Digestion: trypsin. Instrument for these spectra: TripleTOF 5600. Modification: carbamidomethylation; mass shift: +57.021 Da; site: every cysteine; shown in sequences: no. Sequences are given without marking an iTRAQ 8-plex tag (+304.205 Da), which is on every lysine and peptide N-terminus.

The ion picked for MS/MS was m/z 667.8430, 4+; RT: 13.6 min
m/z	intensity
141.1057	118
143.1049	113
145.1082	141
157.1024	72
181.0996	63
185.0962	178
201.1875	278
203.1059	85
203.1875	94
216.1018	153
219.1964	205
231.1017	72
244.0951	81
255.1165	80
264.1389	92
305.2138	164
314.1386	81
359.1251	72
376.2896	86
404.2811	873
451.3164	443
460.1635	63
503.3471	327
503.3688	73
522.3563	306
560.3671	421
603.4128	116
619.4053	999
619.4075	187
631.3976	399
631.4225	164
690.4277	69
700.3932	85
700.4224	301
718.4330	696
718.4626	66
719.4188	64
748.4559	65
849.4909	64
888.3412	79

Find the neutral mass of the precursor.
Neutral mass = 4 × (m/z − 1.00728) = 2667.343 Da.

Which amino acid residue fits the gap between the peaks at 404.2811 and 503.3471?
For a gap of 99.0660, the match is valine (V), with residue mass 99.0684.

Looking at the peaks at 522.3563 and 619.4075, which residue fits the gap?
Measured gap 97.0512 versus residue mass 97.0528: a match to proline (P).

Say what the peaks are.
404.2811 b1 | 718.4330 b5 | 451.3164 y1 | 560.3671 b3 | 631.3976 b4 | 503.3471 b2 | 522.3563 y2 | 700.4224 b5-18 | 619.4075 y3 | 305.2138 cleaved tag | 603.4128 a4 | 376.2896 a1 | 748.4559 y4 | 849.4909 y5 | 460.1635 internal TNED

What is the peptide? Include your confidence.
VVGASPTTETNEDITTEPAK
Confidence in the match: 99%

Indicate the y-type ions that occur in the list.
y1, y2, y3, y4 and y5.

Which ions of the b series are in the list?
b1, b2, b3, b4 and b5.

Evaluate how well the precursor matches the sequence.
Compared with the calculated m/z (667.8589), the error amounts to -23.8 ppm.